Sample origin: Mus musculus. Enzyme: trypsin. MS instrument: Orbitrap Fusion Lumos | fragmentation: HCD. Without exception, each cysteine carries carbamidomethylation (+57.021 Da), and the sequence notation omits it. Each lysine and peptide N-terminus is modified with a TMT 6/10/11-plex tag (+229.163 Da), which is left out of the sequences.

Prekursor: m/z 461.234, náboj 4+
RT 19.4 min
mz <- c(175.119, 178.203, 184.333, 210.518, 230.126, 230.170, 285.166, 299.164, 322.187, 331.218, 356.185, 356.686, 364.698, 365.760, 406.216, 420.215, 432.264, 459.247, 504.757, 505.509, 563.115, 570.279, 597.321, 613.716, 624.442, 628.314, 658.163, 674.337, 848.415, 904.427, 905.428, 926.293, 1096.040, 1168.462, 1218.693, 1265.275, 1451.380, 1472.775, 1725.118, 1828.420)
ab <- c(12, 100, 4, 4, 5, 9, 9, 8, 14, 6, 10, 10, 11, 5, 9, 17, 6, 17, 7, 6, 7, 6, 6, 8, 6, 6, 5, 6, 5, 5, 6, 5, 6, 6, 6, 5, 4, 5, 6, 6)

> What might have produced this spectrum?
TEHNQVETSQHFR
Chance of being right: 99%

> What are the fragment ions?
y1 at 175.119 | y3++ at 230.126 | tag ion at 230.170 | b3++ at 299.164 | y2 at 322.187 | b1 at 331.218 | b4++ at 356.185 | b5++ at 420.215 | a2 at 432.264 | y3 at 459.247 | y4-NH3 at 570.279 | b3 at 597.321 | b9++ at 628.314 | y5 at 674.337 | y7 at 904.427 | y7 13C at 905.428

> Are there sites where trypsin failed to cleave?
Count: 0.

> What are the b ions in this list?
b1, b3, b4, b5 and b9.